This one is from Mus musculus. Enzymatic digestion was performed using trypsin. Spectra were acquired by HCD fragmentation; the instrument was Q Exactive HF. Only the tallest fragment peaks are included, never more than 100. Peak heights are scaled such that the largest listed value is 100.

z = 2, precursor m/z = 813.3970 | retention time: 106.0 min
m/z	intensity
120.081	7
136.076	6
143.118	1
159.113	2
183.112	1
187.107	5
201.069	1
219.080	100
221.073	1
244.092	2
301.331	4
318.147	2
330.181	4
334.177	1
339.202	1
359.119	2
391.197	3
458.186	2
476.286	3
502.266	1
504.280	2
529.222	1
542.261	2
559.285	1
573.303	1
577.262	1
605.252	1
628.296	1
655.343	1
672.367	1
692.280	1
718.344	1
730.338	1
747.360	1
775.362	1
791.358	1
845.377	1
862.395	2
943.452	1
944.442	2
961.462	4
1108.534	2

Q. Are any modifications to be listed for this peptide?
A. No reportable modification.

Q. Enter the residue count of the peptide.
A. Residues: 15.

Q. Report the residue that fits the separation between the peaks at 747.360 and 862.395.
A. A gap of 115.035 fits aspartate (D), residue mass 115.027.

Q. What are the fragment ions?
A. 219.080 -> y2 +PC | 318.147 -> y3 +V | 334.177 -> b3 +GLY | 391.197 -> b4 +G | 504.280 -> b5 +I | 747.360 -> b7 +NE | 862.395 -> b8 +D | 961.462 -> b9 +V | 1108.534 -> b10 +F | 201.069 -> y2-H2O | 730.338 -> b7-NH3 | 845.377 -> b8-NH3 | 943.452 -> b9-H2O | 944.442 -> b9-NH3 | 143.118 -> a2 | 476.286 -> a5 | 159.113 -> internal SV-CO | 187.107 -> internal SV | 244.092 -> internal NE | 359.119 -> internal NED | 458.186 -> internal NEDV | 120.081 -> immonium F | 136.076 -> immonium Y

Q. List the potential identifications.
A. GLYGINEDVFLSVPC, 99%

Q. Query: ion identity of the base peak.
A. Ion y2 is the peak at m/z 219.080: the last 2 residues (PC), charge 1+.

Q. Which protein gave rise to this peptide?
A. L-lactate dehydrogenase A chain (Ldha, P06151), residues 279 to 293.